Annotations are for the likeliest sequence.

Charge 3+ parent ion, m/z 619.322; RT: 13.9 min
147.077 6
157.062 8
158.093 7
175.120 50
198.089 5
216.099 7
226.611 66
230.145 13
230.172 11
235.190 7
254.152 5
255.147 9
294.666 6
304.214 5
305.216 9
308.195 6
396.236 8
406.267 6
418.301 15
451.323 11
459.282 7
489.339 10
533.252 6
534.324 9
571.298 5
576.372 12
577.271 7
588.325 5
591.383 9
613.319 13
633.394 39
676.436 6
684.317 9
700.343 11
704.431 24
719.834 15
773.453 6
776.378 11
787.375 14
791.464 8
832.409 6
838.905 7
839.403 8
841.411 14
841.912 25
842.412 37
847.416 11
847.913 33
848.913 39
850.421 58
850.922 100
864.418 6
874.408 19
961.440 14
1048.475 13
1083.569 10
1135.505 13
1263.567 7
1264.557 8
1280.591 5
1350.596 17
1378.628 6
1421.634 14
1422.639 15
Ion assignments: {"y1 +R": 175.12, "y3 +QR": 459.28, "y3++": 230.15, "y4 +E": 588.33, "y4++": 294.67, "y9++": 533.25, "y12 +GAS": 1280.59, "y13++ +S": 684.32, "y14++ +A": 719.83, "b1 +(+304.21)-L": 418.30, "b2 +A": 489.34, "b3 +S": 576.37, "b4 +G": 633.39, "b5 +A": 704.43, "b6 +S": 791.46, "y1-NH3": 158.09, "y4-NH3": 571.30, "y5-NH3": 700.34, "y6-NH3": 787.38, "y7-NH3": 874.41, "y8-NH3": 961.44, "y9-NH3": 1048.48, "y10-NH3": 1135.51, "y12-NH3": 1263.57, "y13-NH3": 1350.60, "y14-NH3": 1421.63, "b6-H2O": 773.45, "a5": 676.44, "precursor-H2O+++": 613.32, "int ASG-H2O": 198.09, "int ASG": 216.10, "intact tag": 305.22, "y14-NH3 13C": 1422.64}
Candidate: (+304.21)-LASGASSSSSEEQRR - almost certain, 99%
PTMs: a TMTpro tag on the N-terminus
Matched intensity: 43%
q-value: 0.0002
From protein: Tau-tubulin kinase 1 (Ttbk1, Q6PCN3)
Protein positions: 1098-1112
Taxon: Mus musculus
Neutral mass: 1854.944 Da
Stretches of unproven order: S7-E11, Q13-R14

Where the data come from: The material is from Mus musculus. The study examines how protein solubility changes in mouse neocortex during aging, profiling the insoluble proteome (insolubilome) as a readout of proteostasis. Neocortex tissue fractions from mice of different ages were labelled with 18-plex TMT, pooled and fractionated, so every run contains all conditions. Enzyme: trypsin. Mass spectrometer: Orbitrap Exploris 480. Fragmentation method: HCD.